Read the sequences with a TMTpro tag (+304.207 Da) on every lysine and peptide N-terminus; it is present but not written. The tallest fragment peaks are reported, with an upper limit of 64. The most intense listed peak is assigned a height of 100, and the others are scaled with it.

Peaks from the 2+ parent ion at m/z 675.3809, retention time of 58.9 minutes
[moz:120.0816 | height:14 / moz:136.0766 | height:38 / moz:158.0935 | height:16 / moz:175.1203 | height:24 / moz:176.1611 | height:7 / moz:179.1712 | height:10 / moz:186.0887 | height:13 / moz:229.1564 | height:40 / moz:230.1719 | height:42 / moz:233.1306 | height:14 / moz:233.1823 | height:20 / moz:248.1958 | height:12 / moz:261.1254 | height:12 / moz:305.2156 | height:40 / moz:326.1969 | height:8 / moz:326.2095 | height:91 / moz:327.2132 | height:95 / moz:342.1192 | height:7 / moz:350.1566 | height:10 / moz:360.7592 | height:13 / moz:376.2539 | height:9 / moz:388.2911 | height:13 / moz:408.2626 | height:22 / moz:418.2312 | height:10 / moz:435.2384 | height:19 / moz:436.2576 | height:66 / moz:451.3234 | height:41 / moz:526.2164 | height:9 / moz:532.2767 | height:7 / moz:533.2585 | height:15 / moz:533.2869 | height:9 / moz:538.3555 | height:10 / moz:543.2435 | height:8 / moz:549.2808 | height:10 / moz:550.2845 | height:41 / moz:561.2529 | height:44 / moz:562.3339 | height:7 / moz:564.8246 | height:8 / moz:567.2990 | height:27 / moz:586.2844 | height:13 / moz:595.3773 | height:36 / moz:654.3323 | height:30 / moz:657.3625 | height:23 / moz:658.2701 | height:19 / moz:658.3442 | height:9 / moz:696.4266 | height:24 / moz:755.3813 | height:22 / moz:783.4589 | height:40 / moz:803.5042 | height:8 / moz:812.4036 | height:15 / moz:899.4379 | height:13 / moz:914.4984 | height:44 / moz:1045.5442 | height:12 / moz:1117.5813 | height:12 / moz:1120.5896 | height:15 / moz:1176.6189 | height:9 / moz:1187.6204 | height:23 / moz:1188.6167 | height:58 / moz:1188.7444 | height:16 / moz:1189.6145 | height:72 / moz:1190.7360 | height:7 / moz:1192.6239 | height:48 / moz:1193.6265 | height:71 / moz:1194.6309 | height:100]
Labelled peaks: 451.32 is y1, 538.36 is y2, 595.38 is y3, 696.43 is y4, 783.46 is y5, 914.50 is y6, 436.26 is b1, 567.30 is b2, 654.33 is b3, 755.38 is b4, 812.40 is b5, 899.44 is b6, 408.26 is a1, 305.22 is intact tag
Rank 1: MMSTGSK - 99%
Calculated mass: 1348.7340 Da
Precursor mass error: +9.8 ppm
Intensity explained: 26%
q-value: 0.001
Source protein: Carboxypeptidase D (Cpd, O89001)
Protein's organism: Mus musculus
Order taken from the database: none

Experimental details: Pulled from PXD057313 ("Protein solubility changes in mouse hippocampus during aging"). Sample from Mus musculus. The study examines how protein solubility changes in the mouse hippocampus during aging, profiling soluble and insoluble protein fractions. Samples from different ages and fractions were labelled with 18-plex TMT, pooled, and fractionated by basic pH reverse phase chromatography, so each run holds all conditions. Sample conditions: run type: fraction series; material: hippocampus; fraction: 13. Digest: trypsin. Peptides were fragmented with HCD and the spectra were recorded on Orbitrap Exploris 480.